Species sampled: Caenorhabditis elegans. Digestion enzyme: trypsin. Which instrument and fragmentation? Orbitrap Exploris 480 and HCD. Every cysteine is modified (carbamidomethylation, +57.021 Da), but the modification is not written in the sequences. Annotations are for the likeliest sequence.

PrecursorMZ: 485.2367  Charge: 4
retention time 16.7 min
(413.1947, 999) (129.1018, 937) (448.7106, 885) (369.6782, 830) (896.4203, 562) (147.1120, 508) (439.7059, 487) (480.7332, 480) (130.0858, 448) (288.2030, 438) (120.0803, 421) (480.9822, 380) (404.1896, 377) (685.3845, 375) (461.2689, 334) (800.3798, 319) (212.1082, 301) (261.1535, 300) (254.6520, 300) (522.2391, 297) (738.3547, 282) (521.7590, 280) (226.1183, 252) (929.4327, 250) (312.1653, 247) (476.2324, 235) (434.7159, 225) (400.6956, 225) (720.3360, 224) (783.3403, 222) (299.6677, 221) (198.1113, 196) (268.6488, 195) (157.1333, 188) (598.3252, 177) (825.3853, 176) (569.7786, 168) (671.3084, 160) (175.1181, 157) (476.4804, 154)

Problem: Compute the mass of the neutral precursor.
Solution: First m/z − 1.00728, then × 4: 1936.918 Da.

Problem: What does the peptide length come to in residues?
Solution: 17 residues.

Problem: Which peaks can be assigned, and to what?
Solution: y1 (147.11) | y2 (261.15) | y4 (461.27) | y5 (598.33) | y5^2 (299.67) | y7 (800.38) | y7^2 (400.70) | y8 (929.43) | y9^2 (521.76) | b3^2 (212.11) | b4^2 (268.65) | b5^2 (312.17) | b6 (738.35) | b6^2 (369.68) | b7 (825.39) | b7^2 (413.19) | b8 (896.42) | b8^2 (448.71) | b10^2 (569.78) | b14^3 (522.24) | y1-18 (129.10) | y1-17 (130.09) | b6-18 (720.34) | b7-18^2 (404.19) | b8-18^2 (439.71) | precursor-18^4 (480.73) | precursor-17^4 (480.98)

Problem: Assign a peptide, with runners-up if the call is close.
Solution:
1. HREISDSALESDHSINK | 99%

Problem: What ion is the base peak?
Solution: The signal at m/z 413.1947 corresponds to b7^2, namely the first 7 residues (HREISDS), charge 2+.

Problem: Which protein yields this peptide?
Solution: Probable UDP-N-acetylglucosamine pyrophosphorylase (C36A4.4, Q18493), residues 464 to 480.